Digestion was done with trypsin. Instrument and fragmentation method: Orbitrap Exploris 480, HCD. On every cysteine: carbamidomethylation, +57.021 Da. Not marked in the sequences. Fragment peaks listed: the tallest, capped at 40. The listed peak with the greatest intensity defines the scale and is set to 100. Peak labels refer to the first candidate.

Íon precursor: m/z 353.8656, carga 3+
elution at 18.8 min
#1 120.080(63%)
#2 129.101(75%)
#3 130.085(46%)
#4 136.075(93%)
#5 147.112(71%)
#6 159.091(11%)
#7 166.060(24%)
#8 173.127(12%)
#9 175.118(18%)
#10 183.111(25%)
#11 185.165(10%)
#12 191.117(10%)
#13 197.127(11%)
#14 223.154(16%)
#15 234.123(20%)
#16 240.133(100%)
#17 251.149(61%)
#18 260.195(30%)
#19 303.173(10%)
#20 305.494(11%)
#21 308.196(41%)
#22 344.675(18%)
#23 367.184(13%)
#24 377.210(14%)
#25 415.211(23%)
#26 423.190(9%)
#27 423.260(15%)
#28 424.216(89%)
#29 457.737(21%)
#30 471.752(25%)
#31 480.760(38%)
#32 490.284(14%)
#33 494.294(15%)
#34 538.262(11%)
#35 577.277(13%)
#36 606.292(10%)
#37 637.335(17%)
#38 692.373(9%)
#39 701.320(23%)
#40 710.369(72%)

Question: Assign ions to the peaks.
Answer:
m/z 136.075: Y immonium
m/z 424.216: y7(2+)
m/z 129.101: y1-H2O
m/z 710.369: y6
m/z 147.112: y1
m/z 251.149: internal LH
m/z 130.085: y1-NH3
m/z 480.760: y8(2+)
m/z 260.195: y2
m/z 471.752: y8-H2O(2+)
m/z 415.211: y7-H2O(2+)
m/z 637.335: b6
m/z 223.154: internal LH-CO
m/z 423.260: y3
m/z 494.294: y4
m/z 185.165: a2

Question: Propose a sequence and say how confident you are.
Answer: {"VLHSEAYLK": 0.99}

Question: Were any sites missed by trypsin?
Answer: No missed cleavages.

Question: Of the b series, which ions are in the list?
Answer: b6.

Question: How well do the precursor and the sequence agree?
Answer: -1.0 ppm, based on a calculated m/z of 353.8660.